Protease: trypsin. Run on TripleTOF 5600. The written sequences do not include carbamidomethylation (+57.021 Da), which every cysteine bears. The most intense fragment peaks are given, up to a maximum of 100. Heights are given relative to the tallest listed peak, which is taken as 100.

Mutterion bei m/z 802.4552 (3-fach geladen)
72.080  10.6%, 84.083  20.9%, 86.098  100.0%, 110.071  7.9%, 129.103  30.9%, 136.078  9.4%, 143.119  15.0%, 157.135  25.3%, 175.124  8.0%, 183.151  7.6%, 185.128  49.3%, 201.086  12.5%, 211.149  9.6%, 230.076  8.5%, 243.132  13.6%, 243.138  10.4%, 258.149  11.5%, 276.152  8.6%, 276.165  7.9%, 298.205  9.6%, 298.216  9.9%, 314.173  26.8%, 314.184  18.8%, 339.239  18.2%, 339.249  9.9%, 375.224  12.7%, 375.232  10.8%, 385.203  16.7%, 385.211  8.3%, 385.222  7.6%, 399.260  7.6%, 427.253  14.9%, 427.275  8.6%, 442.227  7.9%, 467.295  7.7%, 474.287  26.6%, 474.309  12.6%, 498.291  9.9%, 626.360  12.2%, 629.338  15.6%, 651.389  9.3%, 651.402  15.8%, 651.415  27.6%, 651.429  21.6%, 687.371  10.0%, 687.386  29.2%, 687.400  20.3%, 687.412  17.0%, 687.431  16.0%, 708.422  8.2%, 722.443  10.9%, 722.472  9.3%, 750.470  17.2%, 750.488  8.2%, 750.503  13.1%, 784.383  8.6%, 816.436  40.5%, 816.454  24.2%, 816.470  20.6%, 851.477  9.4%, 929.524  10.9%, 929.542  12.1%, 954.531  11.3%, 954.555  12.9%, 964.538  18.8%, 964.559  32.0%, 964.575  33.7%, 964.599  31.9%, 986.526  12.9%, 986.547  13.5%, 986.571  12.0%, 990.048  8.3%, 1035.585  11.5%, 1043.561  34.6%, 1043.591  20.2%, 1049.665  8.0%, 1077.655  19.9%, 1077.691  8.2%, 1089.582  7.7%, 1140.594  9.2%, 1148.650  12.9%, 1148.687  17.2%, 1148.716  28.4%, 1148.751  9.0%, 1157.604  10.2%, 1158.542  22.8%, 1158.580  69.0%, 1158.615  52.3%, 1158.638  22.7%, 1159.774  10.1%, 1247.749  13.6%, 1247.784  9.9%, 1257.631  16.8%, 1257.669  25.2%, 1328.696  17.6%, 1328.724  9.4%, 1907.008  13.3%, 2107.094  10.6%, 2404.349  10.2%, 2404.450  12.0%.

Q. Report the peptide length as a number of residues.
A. Its length is 24 residues.

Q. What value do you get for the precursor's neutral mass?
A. Using (m/z − 1.00728) × 3, the mass is 2404.344 Da.

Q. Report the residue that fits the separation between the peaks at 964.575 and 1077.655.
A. Gap: 113.080 | Match: leucine or isoleucine (L/I) | Residue mass: 113.084

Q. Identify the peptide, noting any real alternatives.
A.
* LALEAPLKQIAVN[+0.9840]GGLEGGVVVEK (0.99)

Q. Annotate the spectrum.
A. 72.080 [V immonium], 86.098 [L/I immonium], 129.103 [y1-H2O], 157.135 [a2], 185.128 [b2], 230.076 [N[+0.9840]GG internal], 258.149 [y2-H2O], 276.152 [y2], 298.216 [b3], 339.239 [PLK internal], 375.224 [y3], 399.260 [a4], 427.253 [b4], 467.295 [PLKQ internal], 474.287 [y4], 498.291 [b5], 629.338 [y13^2], 651.415 [PLKQIA internal], 687.400 [y7], 708.422 [b7], 816.454 [y8], 851.477 [b17-NH3^2], 929.524 [y9], 954.555 [y19^2], 964.575 [b9], 986.547 [y10], 990.048 [y20^2], 1043.561 [y11], 1049.665 [a10], 1077.655 [b10], 1140.594 [y12-H2O], 1148.716 [b11], 1158.615 [y12], 1247.784 [b12], 1257.669 [y13], 1328.696 [y14]

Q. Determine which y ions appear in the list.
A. y2, y3, y4, y7, y8, y9, y10, y11, y12, y13, y14, y19 and y20.

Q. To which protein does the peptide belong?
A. Chaperonin GroEL (groL, A0A423V5M7), residues 442 to 465.